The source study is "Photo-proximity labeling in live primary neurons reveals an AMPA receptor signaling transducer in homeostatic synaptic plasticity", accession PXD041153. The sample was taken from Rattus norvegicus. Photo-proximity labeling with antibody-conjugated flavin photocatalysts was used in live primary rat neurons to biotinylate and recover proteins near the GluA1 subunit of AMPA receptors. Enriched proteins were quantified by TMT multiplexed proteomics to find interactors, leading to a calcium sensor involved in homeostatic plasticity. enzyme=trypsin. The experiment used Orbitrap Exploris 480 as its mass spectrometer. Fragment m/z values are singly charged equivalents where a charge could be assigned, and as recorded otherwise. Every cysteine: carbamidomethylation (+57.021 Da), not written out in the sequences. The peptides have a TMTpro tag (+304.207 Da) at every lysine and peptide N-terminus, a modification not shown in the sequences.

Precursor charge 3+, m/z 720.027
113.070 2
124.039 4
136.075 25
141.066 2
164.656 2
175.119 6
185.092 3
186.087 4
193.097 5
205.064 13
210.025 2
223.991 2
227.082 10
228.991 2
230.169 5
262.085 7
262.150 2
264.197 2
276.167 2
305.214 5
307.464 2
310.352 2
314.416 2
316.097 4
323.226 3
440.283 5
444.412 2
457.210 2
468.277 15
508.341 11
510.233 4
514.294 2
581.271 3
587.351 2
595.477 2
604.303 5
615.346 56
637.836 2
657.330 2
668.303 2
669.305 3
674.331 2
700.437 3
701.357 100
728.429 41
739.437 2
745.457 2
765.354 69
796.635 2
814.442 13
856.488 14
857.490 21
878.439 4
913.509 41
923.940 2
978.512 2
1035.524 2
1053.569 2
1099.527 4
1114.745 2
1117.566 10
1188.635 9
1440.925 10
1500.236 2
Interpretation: YFLQGM[+15.9949]GYIPSASM[+15.9949]TR - very strong
Elemental formula: C90[13C]7H149N21[15N]2O28S2; Calculated mass: 2157.0559 Da; Neutral mass: 2157.059 Da; Residues whose order the peaks leave open: M6-G7, S13-M14
Marked peaks:
m/z 136.08: immonium Y
m/z 175.12: y1
m/z 185.09: int PS
m/z 186.09: int QG
m/z 205.06: int GM[+15.9949]
m/z 262.09: int GM[+15.9949]G
m/z 276.17: y2
m/z 305.21: tag ion
m/z 440.28: a1
m/z 468.28: b1
m/z 510.23: y4
m/z 581.27: y5
m/z 587.35: a2
m/z 604.30: y6-CH4SO
m/z 615.35: b2
m/z 668.30: y6
m/z 700.44: a3
m/z 701.36: y7-CH4SO
m/z 728.43: b3
m/z 765.35: y7
m/z 814.44: y8-CH4SO
m/z 856.49: b4
m/z 878.44: y8
m/z 913.51: b5
m/z 1053.57: b7-CH4SO
m/z 1117.57: b7